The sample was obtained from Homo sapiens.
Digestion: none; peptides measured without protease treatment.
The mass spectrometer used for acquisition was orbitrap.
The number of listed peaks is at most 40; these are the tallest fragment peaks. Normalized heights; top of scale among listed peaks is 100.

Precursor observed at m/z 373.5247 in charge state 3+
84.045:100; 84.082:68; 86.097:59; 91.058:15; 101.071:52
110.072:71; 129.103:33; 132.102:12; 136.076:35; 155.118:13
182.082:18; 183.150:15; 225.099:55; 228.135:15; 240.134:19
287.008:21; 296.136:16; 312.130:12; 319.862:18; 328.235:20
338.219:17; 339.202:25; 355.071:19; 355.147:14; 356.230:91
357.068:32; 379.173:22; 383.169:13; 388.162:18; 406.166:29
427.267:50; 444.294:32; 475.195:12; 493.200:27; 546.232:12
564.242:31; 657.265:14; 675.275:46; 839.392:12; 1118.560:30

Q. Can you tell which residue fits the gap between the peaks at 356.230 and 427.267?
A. They sit 71.037 apart, and that matches alanine (A) (residue mass 71.037).

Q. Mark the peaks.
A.
- 84.045: imm. Q-NH3
- 84.082: imm. K-NH3
- 101.071: imm. Q
- 110.072: imm. H
- 136.076: imm. Y
- 182.082: y1
- 225.099: int. SH
- 228.135: int. QV
- 240.134: b2-NH3
- 296.136: int. ASH
- 312.130: int. SHS
- 328.235: a3
- 338.219: b3-H2O
- 339.202: b3-NH3
- 356.230: b3
- 383.169: int. ASHS
- 388.162: y3-H2O
- 427.267: b4
- 475.195: y4-H2O
- 493.200: y4
- 546.232: y5-H2O
- 564.242: y5
- 675.275: y6-NH3
- 1118.560: prec

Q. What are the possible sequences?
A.
  KQVAQASHSY 0.99

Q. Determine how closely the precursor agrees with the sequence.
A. With a calculated m/z of 373.5245, the error comes to +0.6 ppm.

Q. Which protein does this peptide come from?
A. Protein SCO2 homolog, mitochondrial (SCO2, O43819), residues 196 to 205.